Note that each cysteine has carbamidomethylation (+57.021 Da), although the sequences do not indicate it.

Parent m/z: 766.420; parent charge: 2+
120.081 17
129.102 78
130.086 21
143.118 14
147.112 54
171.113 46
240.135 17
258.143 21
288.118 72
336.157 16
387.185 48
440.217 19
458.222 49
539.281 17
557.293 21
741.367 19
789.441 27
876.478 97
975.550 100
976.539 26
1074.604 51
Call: AVSEAVVSSVNTVAAK
Posterior probability: 99%
PTMs: none
Theoretical neutral mass: 1530.8253 Da
Intensity explained: 91%
Backbone bonds with an ion: 8 of 15
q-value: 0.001
Cleavage: one end was not made by the enzyme
Order taken from the database: A1-V2, S9-A15
Assignments:
120.081 17 unassigned
129.102 78 y1-H2O
130.086 21 y1-NH3
143.118 14 a2
147.112 54 y1
171.113 46 b2
240.135 17 b3-H2O
258.143 21 b3
288.118 72 internal-SEA
336.157 16 unassigned
387.185 48 b4
440.217 19 b5-H2O
458.222 49 b5
539.281 17 b6-H2O
557.293 21 b6
741.367 19 unassigned
789.441 27 y8
876.478 97 y9
975.550 100 y10
976.539 26 unassigned
1074.604 51 y11

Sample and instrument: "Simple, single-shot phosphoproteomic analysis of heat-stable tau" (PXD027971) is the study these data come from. The study covers Macaca mulatta and Rattus norvegicus. Conditions of this sample: material: dorsolateral prefrontal cortex; time: 7 years of age; age group: young; extract: heat-stable fraction, total lysate (unenriched). Protein digestion was performed with trypsin. Instrument | Q Exactive.